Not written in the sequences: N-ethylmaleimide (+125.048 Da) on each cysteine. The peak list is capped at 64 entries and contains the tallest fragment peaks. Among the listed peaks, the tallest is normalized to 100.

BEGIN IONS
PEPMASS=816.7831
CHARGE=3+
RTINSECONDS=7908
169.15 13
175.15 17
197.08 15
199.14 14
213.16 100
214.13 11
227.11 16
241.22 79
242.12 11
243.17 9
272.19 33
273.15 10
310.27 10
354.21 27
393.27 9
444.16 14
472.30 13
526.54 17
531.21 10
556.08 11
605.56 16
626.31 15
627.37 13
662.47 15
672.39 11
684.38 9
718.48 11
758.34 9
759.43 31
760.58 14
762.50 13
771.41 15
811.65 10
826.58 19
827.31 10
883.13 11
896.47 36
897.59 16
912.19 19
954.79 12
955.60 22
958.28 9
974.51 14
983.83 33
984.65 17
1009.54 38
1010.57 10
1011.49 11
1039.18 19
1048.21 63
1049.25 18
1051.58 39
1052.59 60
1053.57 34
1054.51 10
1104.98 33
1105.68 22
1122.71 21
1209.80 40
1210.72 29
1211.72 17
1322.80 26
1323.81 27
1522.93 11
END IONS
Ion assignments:
y1	175.15
a2	213.16
b2	241.22
y2	272.19
b3	354.21
y4	472.30
y11^2+	605.56
y6	672.39
b7	684.38
y13^2+	718.48
y7	759.43
y7 iso1	760.58
y15^2+	826.58
y16^2+	883.13
y8	896.47
y8 iso1	897.59
y19-H2O^2+	974.51
y19^2+	983.83
y9	1009.54
y9 iso1	1010.57
y20-H2O^2+	1039.18
y20^2+	1048.21
y21^2+	1104.98
y10-NH3	1105.68
y10	1122.71
y11	1209.80
y11 iso1	1210.72
y12	1322.80
y12 iso1	1323.81
y14	1522.93
Candidate peptides:
#1 [Delta:H(2)C(2)]-TLLEGSGLESIISIIHSSLAEPR	0.80
Observed mass: 2447.327 Da

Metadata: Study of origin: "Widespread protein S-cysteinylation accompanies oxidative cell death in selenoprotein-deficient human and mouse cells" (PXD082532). Organisms in this study: Homo sapiens and Mus musculus. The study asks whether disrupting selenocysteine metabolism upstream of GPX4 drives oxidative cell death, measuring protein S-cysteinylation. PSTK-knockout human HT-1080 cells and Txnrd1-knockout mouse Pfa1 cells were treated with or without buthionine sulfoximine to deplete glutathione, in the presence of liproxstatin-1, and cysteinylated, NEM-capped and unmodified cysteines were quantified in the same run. Sample conditions: extract: in-gel tryptic digest. Peptides were produced with trypsin as the protease. Note that the data were acquired on Orbitrap Fusion Lumos with HCD fragmentation. Fragments were measured at unit resolution, so match them within 0.5 m/z.